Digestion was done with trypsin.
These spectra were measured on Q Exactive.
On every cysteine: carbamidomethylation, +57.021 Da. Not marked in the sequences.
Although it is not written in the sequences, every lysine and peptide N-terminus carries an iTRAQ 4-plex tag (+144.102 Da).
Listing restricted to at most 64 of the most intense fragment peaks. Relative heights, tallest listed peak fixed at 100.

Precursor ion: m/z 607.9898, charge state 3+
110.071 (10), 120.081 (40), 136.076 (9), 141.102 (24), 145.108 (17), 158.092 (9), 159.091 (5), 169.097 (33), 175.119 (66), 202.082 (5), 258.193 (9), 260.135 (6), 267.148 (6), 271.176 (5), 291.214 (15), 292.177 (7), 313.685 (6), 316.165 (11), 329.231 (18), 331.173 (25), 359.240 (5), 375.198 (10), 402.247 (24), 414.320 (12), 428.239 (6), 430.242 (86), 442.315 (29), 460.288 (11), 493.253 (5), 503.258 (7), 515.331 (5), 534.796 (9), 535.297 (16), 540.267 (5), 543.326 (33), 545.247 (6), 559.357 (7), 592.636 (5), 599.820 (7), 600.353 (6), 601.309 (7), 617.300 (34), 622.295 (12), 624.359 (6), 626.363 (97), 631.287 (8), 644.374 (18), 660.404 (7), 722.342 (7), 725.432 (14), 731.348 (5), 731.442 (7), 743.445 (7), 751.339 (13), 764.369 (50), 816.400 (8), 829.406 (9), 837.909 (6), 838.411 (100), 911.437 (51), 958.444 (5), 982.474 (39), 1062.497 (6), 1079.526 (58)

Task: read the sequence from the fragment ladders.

Converting the precursor at m/z 607.9898 (3+) to neutral mass gives 1820.948 Da.

y series (read from the C-terminus; start 19.018, water plus a proton):
y1 175.119: +156.101 = R
y3 375.198: +200.079 = a gap consistent with A + E
y4 503.258: +128.060 = Q
y5 617.300: +114.042 = N
y6 764.369: +147.069 = F
y7 911.437: +147.068 = F
y8 982.474: +71.037 = A
y9 1079.526: +97.052 = P
Going from the last y ion to the whole peptide (MH+): 742.43 = a gap, not read here

In the b series, reading runs from the N-terminus and begins at a proton (1.007):
b1 260.135: +259.128 = D with the terminal +144.10
b2 331.173: +71.038 = A
b3 430.242: +99.069 = V
b4 543.326: +113.084 = L/I
b5 644.374: +101.048 = T
b6 743.445: +99.071 = V

That gives DAVLTVPAFFNQ[200.079 Da]R; these steps do not settle the rest. I and L are not distinguished.

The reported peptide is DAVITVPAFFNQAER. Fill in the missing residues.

200.079 = AE (calculated 200.080)
Peptide mass: 1820.954 Da (calculated).

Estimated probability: 99%
What each peak is: b5-H2O 626.363, b3 430.242, y1 175.119, y9 1079.526, y7 911.437, y6 764.369, Imm-F 120.081, y8 982.474, y5 617.300, b4 543.326, internal PA 169.097, b2 331.173, a3 402.247, internal PA-CO 141.102, b5 644.374, cleaved tag 145.108, b6-H2O 725.432, internal PAF 316.165, y3 375.198, y1-NH3 158.092, y4 503.258, b6 743.445, b1 260.135, y9-NH3 1062.497, a4 515.331, y9^2 540.267